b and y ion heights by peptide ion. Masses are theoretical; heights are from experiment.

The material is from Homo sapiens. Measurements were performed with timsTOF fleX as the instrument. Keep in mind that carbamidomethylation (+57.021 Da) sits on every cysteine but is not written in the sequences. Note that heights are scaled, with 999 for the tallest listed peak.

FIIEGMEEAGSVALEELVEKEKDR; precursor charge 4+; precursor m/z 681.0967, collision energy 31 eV
- 261.160 94 "b2"
- 274.145 72 "y4²⁺"
- 338.193 87 "y5²⁺"
- 374.244 153 "b3"
- 402.714 166 "y6²⁺"
- 452.248 115 "y7²⁺"
- 503.286 123 "b4"
- 508.790 163 "y8²⁺"
- 547.283 113 "y4"
- 560.308 353 "b5"
- 573.312 299 "y9²⁺"
- 637.833 244 "y10²⁺"
- 675.378 86 "y5"
- 691.348 148 "b6"
- 694.375 119 "y11²⁺"
- 729.894 999 "y12²⁺"
- 779.428 280 "y13²⁺"
- 804.421 233 "y6"
- 820.391 434 "b7"
- 822.944 121 "y14²⁺"
- 851.455 919 "y15²⁺"
- 886.973 400 "y16²⁺"
- 903.489 54 "y7"
- 949.434 504 "b8"
- 951.494 387 "y17²⁺"
- 1016.016 192 "y18²⁺"
- 1016.573 84 "y8"
- 1020.471 65 "b9"
- 1077.492 71 "b10"
- 1081.536 119 "y19²⁺"
- 1110.047 201 "y20²⁺"
- 1145.616 87 "y9"
- 1164.524 98 "b11"
- 1174.568 29 "y21²⁺"
- 1263.593 31 "b12"
- 1274.659 71 "y10"
- 1334.630 54 "b13"
- 1387.743 30 "y11"
- 1458.780 70 "y12"

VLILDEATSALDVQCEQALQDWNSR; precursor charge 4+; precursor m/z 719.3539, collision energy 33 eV
- 326.244 294 "b3"
- 376.194 268 "y3"
- 439.328 379 "b4"
- 495.244 568 "y8²⁺"
- 554.355 210 "b5"
- 559.273 452 "y9²⁺"
- 562.273 636 "y4"
- 677.300 662 "y5"
- 683.397 358 "b6"
- 754.435 389 "b7"
- 767.839 321 "y12²⁺"
- 805.359 999 "y6"
- 817.373 368 "y13²⁺"
- 855.482 221 "b8"
- 918.443 289 "y7"
- 931.429 447 "y15²⁺"
- 942.514 337 "b9"
- 989.480 258 "y8"
- 1013.551 405 "b10"
- 1117.538 121 "y9"
- 1126.635 426 "b11"
- 1241.662 289 "b12"
- 1246.581 210 "y10"
- 1406.612 152 "y11"

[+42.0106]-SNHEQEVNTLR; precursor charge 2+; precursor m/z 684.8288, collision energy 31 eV
- 381.152 324 "b3"
- 638.253 439 "b5"
- 731.405 189 "y6"
- 859.463 999 "y7"
- 866.364 425 "b7"
- 980.407 452 "b8"
- 988.506 189 "y8"

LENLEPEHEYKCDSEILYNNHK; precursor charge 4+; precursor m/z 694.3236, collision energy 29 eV
- 243.134 479 "b2"
- 357.177 658 "b3"
- 451.248 999 "y7²⁺"
- 470.261 382 "b4"
- 512.258 820 "y4"
- 599.304 674 "b5"
- 675.321 503 "y5"
- 696.814 382 "y11²⁺"
- 788.405 463 "y6"
- 872.878 747 "b14²⁺"
- 901.489 479 "y7"
- 906.915 796 "y14²⁺"
- 937.399 276 "b15²⁺"
- 975.444 520 "y15²⁺"
- 1050.483 569 "b17²⁺"
- 1088.492 950 "y17²⁺"
- 1153.013 398 "y18²⁺"

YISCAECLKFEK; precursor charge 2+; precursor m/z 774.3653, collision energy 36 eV
- 277.155 999 "b2"
- 824.433 670 "y6"
- 1024.513 627 "y8"
- 1184.544 606 "y9"
- 1271.576 244 "y10"
- 1272.575 808 "b10"

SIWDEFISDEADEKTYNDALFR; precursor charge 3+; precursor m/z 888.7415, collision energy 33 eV
- 387.203 506 "b3"
- 502.230 320 "b4"
- 506.309 80 "y4"
- 564.296 759 "y9²⁺"
- 621.336 539 "y5"
- 628.817 659 "y10²⁺"
- 631.272 606 "b5"
- 686.331 679 "y11²⁺"
- 721.849 719 "y12²⁺"
- 735.378 306 "y6"
- 778.341 426 "b6"
- 833.368 333 "b14²⁺"
- 843.884 706 "y14²⁺"
- 883.891 486 "b15²⁺"
- 887.400 626 "y15²⁺"
- 891.425 446 "b7"
- 898.442 426 "y7"
- 943.942 633 "y16²⁺"
- 978.457 326 "b8"
- 1017.476 999 "y17²⁺"
- 1022.445 360 "b17²⁺"
- 1081.997 599 "y18²⁺"
- 1139.511 480 "y19²⁺"
- 1232.551 566 "y20²⁺"
- 1256.627 300 "y10"
- 1408.590 373 "b12"

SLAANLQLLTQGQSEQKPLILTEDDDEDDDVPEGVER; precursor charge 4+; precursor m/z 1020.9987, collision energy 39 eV
- 343.198 546 "b4"
- 570.325 433 "b6"
- 686.347 999 "y6"
- 687.786 824 "y12²⁺"
- 811.467 391 "b8"
- 900.442 618 "y8"
- 905.987 968 "b17²⁺"
- 1067.597 628 "b20²⁺"
- 1130.496 783 "y10"
- 1354.211 855 "b25²⁺"

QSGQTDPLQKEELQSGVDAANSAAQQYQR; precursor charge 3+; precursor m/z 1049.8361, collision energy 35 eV
- 401.178 252 "b4"
- 594.299 610 "y4"
- 617.253 421 "b6"
- 711.342 505 "y13²⁺"
- 722.358 263 "y5"
- 793.395 841 "y6"
- 863.916 999 "b16²⁺"
- 864.432 158 "y7"
- 913.450 704 "b17²⁺"
- 970.963 526 "b18²⁺"
- 1042.000 568 "b20²⁺"
- 1099.022 820 "b21²⁺"
- 1142.538 631 "b22²⁺"
- 1266.128 116 "y23²⁺"
- 1323.641 484 "y24²⁺"